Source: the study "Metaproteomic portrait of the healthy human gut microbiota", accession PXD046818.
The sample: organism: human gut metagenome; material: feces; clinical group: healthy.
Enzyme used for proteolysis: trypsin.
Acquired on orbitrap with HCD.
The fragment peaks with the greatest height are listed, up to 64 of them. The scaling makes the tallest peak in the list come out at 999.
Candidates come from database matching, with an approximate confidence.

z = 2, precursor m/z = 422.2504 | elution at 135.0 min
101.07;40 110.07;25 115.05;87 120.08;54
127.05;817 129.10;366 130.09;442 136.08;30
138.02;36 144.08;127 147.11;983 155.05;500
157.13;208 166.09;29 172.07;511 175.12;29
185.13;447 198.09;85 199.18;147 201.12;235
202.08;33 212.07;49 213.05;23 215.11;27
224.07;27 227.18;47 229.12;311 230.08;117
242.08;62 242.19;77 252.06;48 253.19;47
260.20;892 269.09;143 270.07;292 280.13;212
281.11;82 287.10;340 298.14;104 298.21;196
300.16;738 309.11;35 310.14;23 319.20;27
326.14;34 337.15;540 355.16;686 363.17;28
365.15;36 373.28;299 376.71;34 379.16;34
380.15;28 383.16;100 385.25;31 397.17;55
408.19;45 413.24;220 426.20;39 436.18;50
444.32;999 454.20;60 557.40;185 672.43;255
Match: GNDIALIK, low or GNDIALLK, very low
Leucine and isoleucine cannot be told apart here.
Fragment ions, assuming the first: 129.10: y1-H2O, 130.09: y1-NH3, 144.08: a2, 147.11: y1, 155.05: b2-NH3, 157.13: internal-IA-CO, 172.07: b2, 185.13: internal-IA, 199.18: internal-LI-CO, 201.12: internal-DI-CO, 202.08: internal-ND-CO, 227.18: internal-LI, 229.12: internal-DI, 230.08: internal-ND, 242.19: y2-H2O, 260.20: y2, 269.09: b3-H2O, 270.07: b3-NH3, 287.10: b3, 298.21: internal-IAL, 300.16: internal-DIA, 373.28: y3, 383.16: b4-NH3, 413.24: internal-DIAL, 444.32: y4, 454.20: b5-NH3, 557.40: y5, 672.43: y6